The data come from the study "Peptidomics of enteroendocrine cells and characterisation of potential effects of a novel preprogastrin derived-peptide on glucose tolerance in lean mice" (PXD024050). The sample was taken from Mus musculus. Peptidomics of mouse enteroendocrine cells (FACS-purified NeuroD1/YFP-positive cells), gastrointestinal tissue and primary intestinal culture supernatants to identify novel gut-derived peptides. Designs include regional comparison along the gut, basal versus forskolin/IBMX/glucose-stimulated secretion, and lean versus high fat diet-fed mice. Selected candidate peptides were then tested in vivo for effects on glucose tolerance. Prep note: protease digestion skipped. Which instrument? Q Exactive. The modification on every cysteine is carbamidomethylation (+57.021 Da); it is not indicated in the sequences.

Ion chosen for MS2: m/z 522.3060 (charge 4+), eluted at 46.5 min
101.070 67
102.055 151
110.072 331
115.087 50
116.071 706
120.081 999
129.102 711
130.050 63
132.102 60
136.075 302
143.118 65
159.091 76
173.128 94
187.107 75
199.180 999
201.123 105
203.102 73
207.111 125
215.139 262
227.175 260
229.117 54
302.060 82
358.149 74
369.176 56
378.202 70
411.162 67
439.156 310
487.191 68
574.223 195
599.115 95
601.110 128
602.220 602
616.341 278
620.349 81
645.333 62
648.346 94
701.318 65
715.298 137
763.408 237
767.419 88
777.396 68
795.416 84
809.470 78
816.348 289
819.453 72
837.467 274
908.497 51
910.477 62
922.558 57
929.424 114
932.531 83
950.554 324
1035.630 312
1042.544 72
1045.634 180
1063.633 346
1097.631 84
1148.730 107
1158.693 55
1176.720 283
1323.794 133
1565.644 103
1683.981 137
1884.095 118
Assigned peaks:
116.071,y1
203.102,y2
616.341,y6
763.408,y7
910.477,y8
227.175,b2
950.554,b8
1063.633,b9
1176.720,b10
1323.794,b11
1683.981,b14
1884.095,b16
1045.634,b9-H2O
199.180,a2
922.558,a8
1148.730,a10
173.128,int SI-CO
201.123,int SI
110.072,Imm-H
120.081,Imm-F
Peptide call: IIHRKTNSILFFGRISSP
Assignment confidence: near certain, 99%
Alternative assignments: -
Chemical formula: C96H156N28O24 | Calculated mass: 2085.1847 Da | Error: +4.9 ppm | Cleavages seen: 9 of 17 | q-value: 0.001 | Order not fixed by the main ion series: H3-S8, G13-R14, I15-S16